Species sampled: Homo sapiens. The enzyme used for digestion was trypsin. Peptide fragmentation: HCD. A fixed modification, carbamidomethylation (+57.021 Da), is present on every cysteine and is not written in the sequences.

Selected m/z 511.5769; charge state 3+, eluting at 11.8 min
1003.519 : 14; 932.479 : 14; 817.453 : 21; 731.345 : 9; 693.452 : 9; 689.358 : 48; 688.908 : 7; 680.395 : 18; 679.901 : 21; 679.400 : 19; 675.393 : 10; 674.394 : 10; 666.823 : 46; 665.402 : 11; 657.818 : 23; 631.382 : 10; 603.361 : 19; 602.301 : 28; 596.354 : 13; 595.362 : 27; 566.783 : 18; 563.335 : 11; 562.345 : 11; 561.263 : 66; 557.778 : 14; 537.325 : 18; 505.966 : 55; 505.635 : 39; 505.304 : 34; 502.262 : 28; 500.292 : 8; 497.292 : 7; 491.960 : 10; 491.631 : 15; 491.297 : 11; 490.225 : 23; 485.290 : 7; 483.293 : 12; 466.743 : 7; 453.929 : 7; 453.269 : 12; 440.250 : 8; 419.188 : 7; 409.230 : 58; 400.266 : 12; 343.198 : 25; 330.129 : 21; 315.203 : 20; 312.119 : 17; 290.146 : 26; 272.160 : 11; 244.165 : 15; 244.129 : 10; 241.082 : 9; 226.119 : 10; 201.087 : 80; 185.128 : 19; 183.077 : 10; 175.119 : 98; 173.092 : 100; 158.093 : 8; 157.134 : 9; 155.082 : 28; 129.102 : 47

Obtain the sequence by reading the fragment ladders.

The precursor m/z of 511.5769 at charge 3+ translates to a neutral mass of 1531.709 Da.

Beginning at water plus a proton (19.018), read the y ions from the C-terminus:
y1 175.119: +156.101 = R
y2 290.146: +115.027 = D
y3 419.188: +129.042 = E
y4 490.225: +71.037 = A
y5 561.263: +71.038 = A
y6 689.358: +128.095 = K
y7 817.453: +128.095 = K
y8 932.479: +115.026 = D
y9 1003.519: +71.040 = A
Last y -> MH+ (whole peptide): 529.20 = a gap, left open

b ions in order from the N-terminus, measured from a proton (1.007):
b2 201.087: +200.080 = perhaps A + E (order unknown)
b3 330.129: +129.042 = possibly E

Across the two ladders, b 330.129 to the complement of y 1003.519: 200.08 = perhaps A + E (order unknown)

Reading, N- to C-terminus: (200.080 Da)(129.042 Da)(200.08 Da)ADKKAAEDR (unresolved stretches are given as masses).

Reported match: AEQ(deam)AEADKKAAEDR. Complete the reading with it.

200.080 = AE (calculated 200.080)
129.042 = Q(deam) (calculated 129.043)
200.08 = AE (calculated 200.080)
The peptide's calculated mass is 1531.711 Da.

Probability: 0.99
Peak identities: 158.093 [y1-NH3]; 173.092 [a2]; 175.119 [y1]; 183.077 [b2-H2O]; 201.087 [b2]; 244.129 [internal DK]; 290.146 [y2]; 312.119 [b3-H2O]; 330.129 [b3]; 409.230 [y7^2]; 419.188 [y3]; 466.743 [y8^2]; 490.225 [y4]; 502.262 [y9^2]; 557.778 [b11^2]; 561.263 [y5]; 566.783 [y10^2]; 602.301 [y11^2]; 657.818 [y12-H2O^2]; 666.823 [y12^2]; 689.358 [y6]; 731.345 [y13^2]; 817.453 [y7]; 932.479 [y8]; 1003.519 [y9]